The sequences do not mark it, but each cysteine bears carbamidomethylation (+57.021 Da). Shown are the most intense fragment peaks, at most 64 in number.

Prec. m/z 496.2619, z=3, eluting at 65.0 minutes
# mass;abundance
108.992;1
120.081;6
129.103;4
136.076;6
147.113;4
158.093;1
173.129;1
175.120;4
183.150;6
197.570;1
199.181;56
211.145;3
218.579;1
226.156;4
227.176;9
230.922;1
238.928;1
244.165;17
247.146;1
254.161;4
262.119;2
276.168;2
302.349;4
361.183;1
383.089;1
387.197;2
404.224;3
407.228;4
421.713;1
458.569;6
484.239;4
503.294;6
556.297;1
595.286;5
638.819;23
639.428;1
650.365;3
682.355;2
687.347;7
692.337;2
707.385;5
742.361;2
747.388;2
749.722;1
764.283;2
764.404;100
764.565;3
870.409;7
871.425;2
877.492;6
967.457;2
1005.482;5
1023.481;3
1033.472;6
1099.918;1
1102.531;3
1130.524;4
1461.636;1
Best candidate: LPPRPEDFQYPK (almost certain)
Mods: none
Formula: C70H103N17O19
Calculated monoisotopic mass: 1485.7616 Da
Explained intensity: 28%
Bonds covered: 7 of 11
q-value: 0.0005
From protein: Dolichyl-phosphate-mannose--protein mannosyltransferase 2 (PMT2, P31382)
Residues: 534-545
Order not fixed by the main ion series: P3-R4, P5-D7, F8-Q9
Fragment assignments: 638.82 = y10++; 244.17 = y2+; 687.35 = y11++; 136.08 = imm(Y); 458.57 = y11+++; 183.15 = a2+; 120.08 = imm(F); 595.29 = int PRPED; 129.10 = y1-H2O+; 407.23 = y3+; 226.16 = y2-H2O+; 147.11 = y1+; 1023.48 = y8+; 211.15 = b2+; 682.36 = y5+; 692.34 = int PPRPED
Further peaks fit a co-eluting peptide: LIGGFVQTR (2+, m/z 495.79): 175.12 = y1+; 227.18 = b2+; 276.17 = y2+; 404.22 = y3+; 503.29 = y4+; 650.37 = y5+; 707.39 = y6+; 764.40 = y7+; 877.49 = y8+

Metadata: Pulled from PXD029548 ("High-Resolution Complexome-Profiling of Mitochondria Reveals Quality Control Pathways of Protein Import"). The sample was taken from Saccharomyces cerevisiae. The sample: material: isolated mitochondria; extract: digitonin-solubilised protein complexes, blue native gel slice; fraction: gel slice 113. Enzymatic digestion was performed using trypsin. MS/MS acquired on Orbitrap Exploris 480.